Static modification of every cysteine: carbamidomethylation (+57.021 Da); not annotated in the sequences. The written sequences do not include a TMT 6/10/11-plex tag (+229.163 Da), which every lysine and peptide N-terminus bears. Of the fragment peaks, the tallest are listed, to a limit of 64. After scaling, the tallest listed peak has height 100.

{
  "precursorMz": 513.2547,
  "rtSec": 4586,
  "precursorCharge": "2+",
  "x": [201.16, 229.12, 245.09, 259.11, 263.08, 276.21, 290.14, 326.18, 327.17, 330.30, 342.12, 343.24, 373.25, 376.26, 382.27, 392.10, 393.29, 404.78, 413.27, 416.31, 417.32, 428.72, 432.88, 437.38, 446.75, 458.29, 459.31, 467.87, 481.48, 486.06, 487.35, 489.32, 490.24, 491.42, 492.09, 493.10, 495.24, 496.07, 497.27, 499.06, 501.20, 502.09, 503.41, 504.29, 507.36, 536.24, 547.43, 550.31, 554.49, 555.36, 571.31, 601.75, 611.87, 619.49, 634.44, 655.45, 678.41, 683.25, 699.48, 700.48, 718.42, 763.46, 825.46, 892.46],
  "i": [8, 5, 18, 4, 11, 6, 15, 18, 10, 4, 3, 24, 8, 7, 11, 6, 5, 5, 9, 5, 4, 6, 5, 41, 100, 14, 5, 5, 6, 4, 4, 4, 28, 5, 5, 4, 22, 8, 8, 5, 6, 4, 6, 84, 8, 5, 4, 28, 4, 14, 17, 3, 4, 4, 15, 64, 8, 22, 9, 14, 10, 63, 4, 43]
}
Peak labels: {"y2-H2O": 245.09, "y2": 263.08, "b1": 343.24, "y3": 392.10, "b2": 490.24, "b2 13C": 491.42, "prec-H2O++": 504.29, "y5": 536.24, "b3": 547.43, "b4": 634.44, "y6": 683.25, "b5": 763.46, "b6": 892.46}
Potential peptides:
  IFGSEED (almost certain)
Modifications: only the fixed ones
Monoisotopic mass: 1024.4916 Da
Precursor mass error: +3.2 ppm
Protein: Rho GTPase-activating protein 15 (ARHGAP15, Q53QZ3)
Location: 469-475
Order not shown by the fragments: none

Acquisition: This sample is of Homo sapiens origin. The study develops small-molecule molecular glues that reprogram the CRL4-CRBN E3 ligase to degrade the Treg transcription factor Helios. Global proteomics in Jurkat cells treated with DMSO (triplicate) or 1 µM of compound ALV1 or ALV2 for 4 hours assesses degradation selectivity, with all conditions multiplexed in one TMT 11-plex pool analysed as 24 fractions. Recorded for this sample: run type: fraction series; strain: Jurkat; material: cells; health: T-cell acute lymphoblastic leukemia cell line; time: 4 hours; tmt channels: vehicle (DMSO) x3, ALV1 1 µM, ALV2 1 µM; fraction: 12. Protein digestion was performed with trypsin. Recorded with CID fragmentation (instrument: Orbitrap Fusion Lumos). Fragment masses are of low resolution, good to about 0.5 m/z.